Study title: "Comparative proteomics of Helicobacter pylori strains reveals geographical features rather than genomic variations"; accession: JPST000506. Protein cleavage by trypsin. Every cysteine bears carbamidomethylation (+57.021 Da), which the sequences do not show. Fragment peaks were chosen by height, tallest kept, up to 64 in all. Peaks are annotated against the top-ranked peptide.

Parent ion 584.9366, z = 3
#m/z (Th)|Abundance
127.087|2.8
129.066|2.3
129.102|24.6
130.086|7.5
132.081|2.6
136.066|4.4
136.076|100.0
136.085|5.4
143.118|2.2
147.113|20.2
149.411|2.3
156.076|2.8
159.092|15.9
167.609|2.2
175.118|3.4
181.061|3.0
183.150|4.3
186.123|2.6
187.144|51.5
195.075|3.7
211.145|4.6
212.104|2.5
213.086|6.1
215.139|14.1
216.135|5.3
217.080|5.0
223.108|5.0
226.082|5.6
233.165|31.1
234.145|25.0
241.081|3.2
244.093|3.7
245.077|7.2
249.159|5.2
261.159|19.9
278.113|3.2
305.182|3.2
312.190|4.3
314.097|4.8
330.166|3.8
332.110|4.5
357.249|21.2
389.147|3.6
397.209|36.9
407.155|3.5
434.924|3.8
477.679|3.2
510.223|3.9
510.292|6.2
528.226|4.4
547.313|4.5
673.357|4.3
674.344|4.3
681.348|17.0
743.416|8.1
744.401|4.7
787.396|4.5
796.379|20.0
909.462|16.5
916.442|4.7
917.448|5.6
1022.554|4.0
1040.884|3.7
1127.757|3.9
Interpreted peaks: {"y1 +K": 147.113, "y2 +S": 234.145, "y3 +Y": 397.209, "y4 +I": 510.292, "y5 +Y": 673.357, "y6 +N": 787.396, "y7 +E": 916.442, "b2 +TL": 215.139, "b3 +D": 330.166, "y1-H2O": 129.102, "y1-NH3": 130.086, "y2-H2O": 216.135, "b5-H2O": 528.226, "a2": 187.144, "internal-ES": 217.080, "internal-EN-H2O": 226.082, "internal-EN": 244.093, "internal-DE": 245.077, "internal-NY": 278.113, "internal-DES-H2O": 314.097, "internal-DES": 332.110, "internal-ENY-H2O": 389.147, "internal-ENY": 407.155, "imm(Y)": 136.076}
Proposed peptides: {"TLDESYQENYIYSK": "50%", "TLDESYQENYLYSK": "50%"}
Neutral mass: 1751.788 Da